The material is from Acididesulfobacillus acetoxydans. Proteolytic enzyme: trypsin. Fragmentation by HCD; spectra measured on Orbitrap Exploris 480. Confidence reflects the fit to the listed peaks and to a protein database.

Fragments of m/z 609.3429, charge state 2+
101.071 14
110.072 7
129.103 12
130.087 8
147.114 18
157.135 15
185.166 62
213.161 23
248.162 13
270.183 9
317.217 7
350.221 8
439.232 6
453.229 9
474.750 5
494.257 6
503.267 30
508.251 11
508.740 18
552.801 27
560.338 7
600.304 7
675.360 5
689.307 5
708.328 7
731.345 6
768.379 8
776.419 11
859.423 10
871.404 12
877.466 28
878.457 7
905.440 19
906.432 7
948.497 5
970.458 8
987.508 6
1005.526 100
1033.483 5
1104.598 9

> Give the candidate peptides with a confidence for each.
IVGATTDKN[+0.9840]GLK
Assignment confidence: 0.98

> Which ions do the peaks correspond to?
* 129.103 = y1-18
* 130.087 = y1-17
* 147.114 = y1
* 185.166 = a2
* 213.161 = b2
* 270.183 = b3
* 317.217 = y3
* 439.232 = y8^2
* 494.257 = y10-18^2
* 503.267 = y10^2
* 552.801 = y11^2
* 560.338 = y5
* 776.419 = y7
* 877.466 = y8
* 948.497 = y9
* 987.508 = y10-18
* 1005.526 = y10
* 1104.598 = y11

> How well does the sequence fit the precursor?
The calculated m/z equals 609.3404; accordingly, the error equals +4.0 ppm.

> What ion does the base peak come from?
The annotation at m/z 1005.526 is y10, which stands for the last 10 residues (GATTDKNGLK), charge 1+.